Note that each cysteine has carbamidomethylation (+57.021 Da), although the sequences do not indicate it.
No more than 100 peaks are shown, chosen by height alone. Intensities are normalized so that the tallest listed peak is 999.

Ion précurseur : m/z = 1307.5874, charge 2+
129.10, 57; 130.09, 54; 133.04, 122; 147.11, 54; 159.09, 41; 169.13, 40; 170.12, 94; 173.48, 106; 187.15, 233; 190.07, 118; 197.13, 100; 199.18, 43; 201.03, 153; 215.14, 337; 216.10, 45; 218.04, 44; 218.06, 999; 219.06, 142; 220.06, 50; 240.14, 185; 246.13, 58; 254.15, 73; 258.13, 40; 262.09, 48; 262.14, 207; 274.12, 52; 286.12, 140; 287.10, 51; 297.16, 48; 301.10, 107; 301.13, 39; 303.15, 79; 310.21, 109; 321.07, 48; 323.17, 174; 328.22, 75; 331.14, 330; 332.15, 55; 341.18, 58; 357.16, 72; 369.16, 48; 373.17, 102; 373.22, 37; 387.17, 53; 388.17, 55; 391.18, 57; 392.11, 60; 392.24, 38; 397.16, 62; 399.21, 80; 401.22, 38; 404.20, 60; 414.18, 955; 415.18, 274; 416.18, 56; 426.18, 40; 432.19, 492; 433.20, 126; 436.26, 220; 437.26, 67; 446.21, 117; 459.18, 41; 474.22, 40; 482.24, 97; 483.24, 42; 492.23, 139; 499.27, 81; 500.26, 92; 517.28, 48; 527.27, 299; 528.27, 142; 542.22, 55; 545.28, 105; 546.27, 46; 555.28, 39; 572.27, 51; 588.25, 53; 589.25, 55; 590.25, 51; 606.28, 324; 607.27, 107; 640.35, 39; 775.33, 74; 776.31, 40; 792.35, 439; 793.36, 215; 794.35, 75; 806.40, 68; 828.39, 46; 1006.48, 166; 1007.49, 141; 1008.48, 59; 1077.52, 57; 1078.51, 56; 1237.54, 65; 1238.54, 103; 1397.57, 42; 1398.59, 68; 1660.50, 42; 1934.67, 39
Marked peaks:
- 147.11: y1 +K
- 262.14: y2 +D
- 391.18: y3 +E
- 492.23: y4 +T
- 606.28: y5 +N
- 792.35: y6 +W
- 1006.48: y7 +K[+86.0368]
- 1077.52: y8 +A
- 1237.54: y9 +C
- 1397.57: y10 +C
- 218.06: b2 +GC
- 331.14: b3 +I
- 432.19: b4 +T
- 545.28: b5 +I
- 129.10: y1-H2O
- 130.09: y1-NH3
- 373.17: y3-H2O
- 474.22: y4-H2O
- 589.25: y5-NH3
- 775.33: y6-NH3
- 414.18: b4-H2O
- 527.27: b5-H2O
- 640.35: b6-H2O
- 190.07: a2
- 303.15: a3
- 404.20: a4
- 517.28: a5
- 187.15: IT-CO internal
- 197.13: IT-H2O internal
- 215.14: IT internal
- 216.10: NT internal
- 246.13: CI-CO internal
- 262.09: TC internal
- 274.12: CI internal
- 287.10: GGGD internal
- 301.13: WN internal
- 310.21: ITI-H2O internal
- 321.07: CC internal
- 328.22: ITI internal
- 373.22: K[+86.0368]W-CO internal
- 392.11: CCA internal
- 401.22: K[+86.0368]W internal
- 446.21: CAK[+86.0368] internal
- 133.04: immonium C(cam)
- 159.09: immonium W
- 219.06: b2 isotope
- 332.15: b3 isotope
- 415.18: b4-H2O isotope
- 433.20: b4 isotope
- 528.27: b5-H2O isotope
- 793.36: y6 isotope
- 794.35: y6 2nd isotope
Call: GCITIIGGGDTATCCAK[+86.0368]WNTEDK
Confidence: 90%
Other contenders: nothing close
PTMs: hydroxyisobutyrylation on K17
Calculated mass: 2613.1509 Da
Bond coverage: 14 of 22
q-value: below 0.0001
Protein: Phosphoglycerate kinase 1 (Pgk1, P09411)
Residues: 366-388
Observed mass: 2613.160 Da
Residues the ladder does not order: G1-C2, I6-T13

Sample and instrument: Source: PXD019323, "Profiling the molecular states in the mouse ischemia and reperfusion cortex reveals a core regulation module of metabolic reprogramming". The sample material stems from Mus musculus. The digesting enzyme was trypsin. The peptide ions were fragmented by HCD; the mass spectrometer was Q Exactive Plus.